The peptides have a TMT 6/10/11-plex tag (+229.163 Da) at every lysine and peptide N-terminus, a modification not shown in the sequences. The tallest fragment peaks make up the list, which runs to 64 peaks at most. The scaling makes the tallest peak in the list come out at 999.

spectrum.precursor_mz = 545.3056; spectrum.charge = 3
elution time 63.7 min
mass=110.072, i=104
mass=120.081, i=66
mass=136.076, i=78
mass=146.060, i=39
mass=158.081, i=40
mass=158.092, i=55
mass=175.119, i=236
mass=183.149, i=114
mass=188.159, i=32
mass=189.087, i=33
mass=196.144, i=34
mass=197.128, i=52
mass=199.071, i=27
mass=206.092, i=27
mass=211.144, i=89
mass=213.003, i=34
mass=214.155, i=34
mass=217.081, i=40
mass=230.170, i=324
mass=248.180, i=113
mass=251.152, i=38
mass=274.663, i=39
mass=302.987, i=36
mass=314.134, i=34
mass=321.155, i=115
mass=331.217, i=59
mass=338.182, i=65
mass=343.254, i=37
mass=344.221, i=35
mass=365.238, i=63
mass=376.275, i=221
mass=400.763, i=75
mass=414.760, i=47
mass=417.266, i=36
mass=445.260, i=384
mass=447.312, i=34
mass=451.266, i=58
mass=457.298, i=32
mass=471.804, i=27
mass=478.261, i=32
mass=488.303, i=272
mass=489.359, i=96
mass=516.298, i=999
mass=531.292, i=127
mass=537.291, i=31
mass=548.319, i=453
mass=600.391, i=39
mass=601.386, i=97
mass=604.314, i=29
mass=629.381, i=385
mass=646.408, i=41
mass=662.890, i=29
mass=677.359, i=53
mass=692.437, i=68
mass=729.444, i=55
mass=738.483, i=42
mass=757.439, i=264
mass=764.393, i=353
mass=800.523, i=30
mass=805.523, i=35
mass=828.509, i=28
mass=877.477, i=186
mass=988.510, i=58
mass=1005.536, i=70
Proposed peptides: {"TNALQISEPLYR": 0.99}
Molecular formula: C70[13C]4H121N18[15N]O22 | Calculated mass: 1632.9038 Da | Precursor error: -5.4 ppm | Explained intensity: 75% | Backbone bonds with an ion: 11 of 11 | Protein match: Nebulin (NEB, F6U1P4) | Measured neutral mass: 1632.895 Da
Fragment ions: 175.119 (y1), 338.182 (y2), 451.266 (y3), 548.319 (y4), 274.663 (y4²⁺), 677.359 (y5), 764.393 (y6), 877.477 (y7), 1005.536 (y8), 331.217 (b1), 445.260 (b2), 516.298 (b3), 629.381 (b4), 757.439 (b5), 158.092 (y1-NH3), 321.155 (y2-NH3), 531.292 (y4-NH3), 988.510 (y8-NH3), 417.266 (a2), 488.303 (a3), 601.386 (a4), 729.444 (a5), 183.149 (PL-CO internal), 189.087 (SE-CO internal), 199.071 (SE-H2O internal), 211.144 (PL internal), 217.081 (SE internal), 314.134 (SEP internal), 136.076 (Imm-Y), 230.170 (whole tag)

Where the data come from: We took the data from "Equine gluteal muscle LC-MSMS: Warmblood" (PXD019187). Taxon: Equus caballus. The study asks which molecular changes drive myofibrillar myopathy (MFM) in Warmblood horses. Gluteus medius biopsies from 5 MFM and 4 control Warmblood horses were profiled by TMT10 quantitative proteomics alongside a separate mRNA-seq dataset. Conditions of this sample: strain: Warmblood; material: gluteus medius muscle; mixed groups: myofibrillar myopathy and control horses in one TMT10 set; extract: RIPA buffer protein extract, tryptic peptides. Digestion enzyme: trypsin. Data acquired on Q Exactive HF.